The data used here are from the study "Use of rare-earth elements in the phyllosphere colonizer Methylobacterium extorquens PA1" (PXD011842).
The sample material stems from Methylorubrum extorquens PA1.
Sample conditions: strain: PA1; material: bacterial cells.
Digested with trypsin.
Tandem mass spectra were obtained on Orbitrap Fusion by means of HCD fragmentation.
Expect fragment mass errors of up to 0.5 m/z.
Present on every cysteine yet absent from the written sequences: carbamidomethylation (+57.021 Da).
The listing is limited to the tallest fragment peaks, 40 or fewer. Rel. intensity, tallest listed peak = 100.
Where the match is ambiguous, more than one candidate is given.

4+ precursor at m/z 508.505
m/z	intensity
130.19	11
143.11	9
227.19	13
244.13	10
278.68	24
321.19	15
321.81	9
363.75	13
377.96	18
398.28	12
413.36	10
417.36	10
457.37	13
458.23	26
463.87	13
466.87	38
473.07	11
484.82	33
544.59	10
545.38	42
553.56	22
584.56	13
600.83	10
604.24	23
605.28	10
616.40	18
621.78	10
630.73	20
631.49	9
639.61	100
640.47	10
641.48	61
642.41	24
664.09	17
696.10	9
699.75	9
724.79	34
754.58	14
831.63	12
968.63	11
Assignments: 417.36 y3 +NQR; 545.38 y4 +Q; 616.40 y5 +A; 831.63 y7 +NT; 968.63 y8 +H; 484.82 y8++; 553.56 y9++ +H; 604.24 y10++ +T; 639.61 y11++ +A; 696.10 y12++ +I; 724.79 y13++ +G; 244.13 b2 +SR; 398.28 b4 +PG; 584.56 b5 +W; 641.48 b6 +G; 754.58 b7 +I; 377.96 b7++; 413.36 b8++ +A; 463.87 b9++ +T; 600.83 b11++ +HH; 544.59 y9-H2O++; 227.19 b2-NH3; 642.41 b6 isotope
Interpretation: SRPGWGIATHHNTAQNQR (confidence 99%)
Theoretical neutral mass: 2029.9943 Da
Explained intensity: 67%
Cleavages seen: 12 of 17
Order not fixed by the main ion series: S1-R2, P3-G4, N12-T13, N16-R18